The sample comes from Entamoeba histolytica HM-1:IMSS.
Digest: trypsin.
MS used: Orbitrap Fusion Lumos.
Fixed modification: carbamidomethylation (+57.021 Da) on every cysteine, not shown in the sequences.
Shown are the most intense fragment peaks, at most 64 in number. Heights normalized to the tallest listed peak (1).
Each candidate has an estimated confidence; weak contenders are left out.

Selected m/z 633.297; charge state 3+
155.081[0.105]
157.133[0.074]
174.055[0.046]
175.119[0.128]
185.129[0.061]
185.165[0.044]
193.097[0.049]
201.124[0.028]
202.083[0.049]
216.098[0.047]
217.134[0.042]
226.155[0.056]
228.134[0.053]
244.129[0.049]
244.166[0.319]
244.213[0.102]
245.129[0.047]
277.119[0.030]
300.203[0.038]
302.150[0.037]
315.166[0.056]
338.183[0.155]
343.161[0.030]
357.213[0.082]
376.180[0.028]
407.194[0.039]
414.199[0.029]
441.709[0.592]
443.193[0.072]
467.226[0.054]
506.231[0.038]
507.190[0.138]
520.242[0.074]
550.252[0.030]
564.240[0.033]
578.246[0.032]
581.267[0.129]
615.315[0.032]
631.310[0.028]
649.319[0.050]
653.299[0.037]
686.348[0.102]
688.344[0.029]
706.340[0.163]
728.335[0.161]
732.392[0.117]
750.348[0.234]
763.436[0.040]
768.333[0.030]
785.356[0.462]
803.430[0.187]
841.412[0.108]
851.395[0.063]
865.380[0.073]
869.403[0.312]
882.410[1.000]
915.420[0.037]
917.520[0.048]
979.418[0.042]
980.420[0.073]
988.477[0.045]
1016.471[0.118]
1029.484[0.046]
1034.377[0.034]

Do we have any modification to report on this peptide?
None to report.

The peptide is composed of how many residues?
15 residues.

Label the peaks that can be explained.
y1 +R: 175.12
y2 +Y: 338.18
y3 +E: 467.23
y4 +N: 581.27
y5 +F: 728.34
y6 +G: 785.36
y7 +P: 882.41
y7++: 441.71
y8 +F: 1029.48
b3 +KYD: 407.19
b5 +LE: 649.32
b6 +G: 706.34
b7 +Y: 869.40
b8 +F: 1016.47
y4-NH3: 564.24
y6-NH3: 768.33
y7-NH3: 865.38
b5-H2O: 631.31
b7-H2O: 851.40
a7: 841.41
a8: 988.48
internal PG: 155.08
internal FP-CO: 217.13
internal FP: 245.13
internal FPG: 302.15

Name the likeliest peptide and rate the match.
KYDLEGYFPGFNEYR
Match probability: 0.99
Apparently also in the isolation window: KDFELVAINDPFM(ox)DPK [z=3] - b2 244.13, y2 244.17, y4 506.23, b4 520.24, y5 653.30, b6 732.39, y6 750.35, b7 803.43, y8 979.42